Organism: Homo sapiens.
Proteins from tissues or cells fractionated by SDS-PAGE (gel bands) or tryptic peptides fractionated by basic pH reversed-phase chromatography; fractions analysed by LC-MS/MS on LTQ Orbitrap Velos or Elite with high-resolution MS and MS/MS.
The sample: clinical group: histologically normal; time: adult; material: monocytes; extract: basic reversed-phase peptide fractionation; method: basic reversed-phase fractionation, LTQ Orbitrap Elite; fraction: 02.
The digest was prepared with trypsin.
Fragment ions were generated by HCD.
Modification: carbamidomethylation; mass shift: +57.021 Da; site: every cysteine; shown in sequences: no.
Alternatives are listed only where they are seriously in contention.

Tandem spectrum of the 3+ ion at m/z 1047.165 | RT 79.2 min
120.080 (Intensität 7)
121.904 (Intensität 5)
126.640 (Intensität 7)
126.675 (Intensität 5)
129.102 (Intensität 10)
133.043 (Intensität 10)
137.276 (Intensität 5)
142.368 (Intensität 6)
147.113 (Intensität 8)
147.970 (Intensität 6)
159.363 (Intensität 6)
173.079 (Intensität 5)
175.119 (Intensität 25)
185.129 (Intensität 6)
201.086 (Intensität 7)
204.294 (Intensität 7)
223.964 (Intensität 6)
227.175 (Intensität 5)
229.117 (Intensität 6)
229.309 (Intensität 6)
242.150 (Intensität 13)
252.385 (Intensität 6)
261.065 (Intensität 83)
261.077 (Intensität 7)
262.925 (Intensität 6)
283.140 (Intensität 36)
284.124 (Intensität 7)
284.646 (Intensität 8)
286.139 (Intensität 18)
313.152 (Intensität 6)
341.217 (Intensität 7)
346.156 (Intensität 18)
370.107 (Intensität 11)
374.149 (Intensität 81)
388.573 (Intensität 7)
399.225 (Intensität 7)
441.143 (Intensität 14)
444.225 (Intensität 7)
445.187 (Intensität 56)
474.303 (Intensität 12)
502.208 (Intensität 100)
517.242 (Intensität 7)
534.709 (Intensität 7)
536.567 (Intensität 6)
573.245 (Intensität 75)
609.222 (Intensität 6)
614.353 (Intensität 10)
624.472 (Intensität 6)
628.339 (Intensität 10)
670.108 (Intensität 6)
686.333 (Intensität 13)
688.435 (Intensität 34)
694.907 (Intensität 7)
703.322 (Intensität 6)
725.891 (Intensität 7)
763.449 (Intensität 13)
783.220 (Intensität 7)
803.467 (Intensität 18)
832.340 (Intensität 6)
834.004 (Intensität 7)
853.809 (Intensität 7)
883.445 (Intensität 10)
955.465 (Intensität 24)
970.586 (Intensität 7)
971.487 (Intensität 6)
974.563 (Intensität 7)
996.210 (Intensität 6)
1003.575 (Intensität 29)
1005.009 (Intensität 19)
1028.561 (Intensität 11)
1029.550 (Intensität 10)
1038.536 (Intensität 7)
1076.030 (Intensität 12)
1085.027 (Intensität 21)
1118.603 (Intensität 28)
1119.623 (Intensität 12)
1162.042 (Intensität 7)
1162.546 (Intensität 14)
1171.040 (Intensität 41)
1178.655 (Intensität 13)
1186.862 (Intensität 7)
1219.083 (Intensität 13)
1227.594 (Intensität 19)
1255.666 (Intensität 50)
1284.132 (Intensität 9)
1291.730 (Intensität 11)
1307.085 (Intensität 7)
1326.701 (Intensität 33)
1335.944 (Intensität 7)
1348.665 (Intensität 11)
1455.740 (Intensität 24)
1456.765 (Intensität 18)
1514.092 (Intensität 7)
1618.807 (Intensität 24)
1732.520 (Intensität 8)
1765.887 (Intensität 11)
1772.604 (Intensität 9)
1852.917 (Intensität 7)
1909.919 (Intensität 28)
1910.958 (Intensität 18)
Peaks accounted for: 120.080 [F immonium], 133.043 [C(cam) immonium], 175.119 [y1], 185.129 [internal-LA], 201.086 [internal-EA], 227.175 [internal-LL], 229.117 [internal-DL], 242.150 [internal-LAG], 261.065 [b2], 286.139 [internal-LGD], 346.156 [a3], 374.149 [b3], 399.225 [internal-LLGD], 445.187 [b4], 474.303 [y4], 502.208 [b5], 573.245 [b6], 628.339 [y11++], 686.333 [b7], 688.435 [y6], 803.467 [y7], 883.445 [y15++], 955.465 [y17++], 1003.575 [y9], 1005.009 [y18++], 1076.030 [y19-H2O++], 1085.027 [y19++], 1118.603 [y10], 1162.042 [y21-H2O++], 1162.546 [y21-NH3++], 1171.040 [y21++], 1219.083 [y22-NH3++], 1227.594 [y22++], 1255.666 [y11], 1284.132 [y23++], 1326.701 [y12], 1455.740 [y13], 1618.807 [y14], 1765.887 [y15], 1852.917 [y16], 1909.919 [y17]
Peptide: (+43.01)-GCLAGALLGDCVGSFYEAHDTVDLTSVLR
Est. probability: 99%
Other candidates: n/a
Modified residues: carbamylation on the N-terminus
Formula: C134H211N37O46S2
Monoisotopic mass: 3138.4750 Da
Organism: Homo sapiens
Observed mass: 3138.473 Da
Stretches of unproven order: G1-C2, G9-D10, T21-V22, L24-T25, S26-L28